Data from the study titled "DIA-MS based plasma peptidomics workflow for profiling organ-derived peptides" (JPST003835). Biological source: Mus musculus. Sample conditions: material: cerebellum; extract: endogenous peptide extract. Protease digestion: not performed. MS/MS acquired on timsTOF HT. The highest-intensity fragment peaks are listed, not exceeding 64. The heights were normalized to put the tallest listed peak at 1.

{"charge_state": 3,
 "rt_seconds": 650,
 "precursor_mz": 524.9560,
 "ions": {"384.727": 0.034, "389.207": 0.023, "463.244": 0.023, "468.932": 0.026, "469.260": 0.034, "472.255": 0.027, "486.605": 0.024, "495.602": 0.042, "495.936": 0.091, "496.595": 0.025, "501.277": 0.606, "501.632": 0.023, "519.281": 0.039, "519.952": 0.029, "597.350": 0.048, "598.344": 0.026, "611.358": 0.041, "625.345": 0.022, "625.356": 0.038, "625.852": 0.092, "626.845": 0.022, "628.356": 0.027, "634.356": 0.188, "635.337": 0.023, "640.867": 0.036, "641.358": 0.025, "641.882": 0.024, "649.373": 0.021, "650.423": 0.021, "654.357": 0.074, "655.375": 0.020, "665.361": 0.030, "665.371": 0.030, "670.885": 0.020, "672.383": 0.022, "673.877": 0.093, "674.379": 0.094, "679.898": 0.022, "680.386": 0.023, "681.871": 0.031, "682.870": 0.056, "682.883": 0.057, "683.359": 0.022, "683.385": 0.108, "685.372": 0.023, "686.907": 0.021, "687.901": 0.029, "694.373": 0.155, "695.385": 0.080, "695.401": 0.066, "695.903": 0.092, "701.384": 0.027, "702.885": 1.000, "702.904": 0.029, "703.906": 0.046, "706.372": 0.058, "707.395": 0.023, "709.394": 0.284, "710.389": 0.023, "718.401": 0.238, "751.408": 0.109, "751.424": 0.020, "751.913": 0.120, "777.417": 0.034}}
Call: APPGRVAFAAVRSHH
Confidence: 99%
Calculated mass: 1571.8433 Da
Mass error: +1.8 ppm
Matched intensity: 56%
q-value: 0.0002
Source protein: Cerebellin-3 (Cbln3, Q9JHG0)
Position in protein: 59-73
Organism: Mus musculus
Measured neutral mass: 1571.846 Da
What each peak is: y5 (635.337) | y6 (706.372) | y7 (777.417) | y7^2 (389.207) | y11^2 (625.852) | y12^2 (654.357) | y13^2 (702.885) | y14^2 (751.408) | y14^3 (501.277) | b7 (649.373) | b12^2 (597.350) | b13^2 (640.867) | b14^2 (709.394) | y13-NH3^2 (694.373) | prec-NH3^3 (519.281) | internal PGRVAF (628.356) | y14^2 isotope (751.913)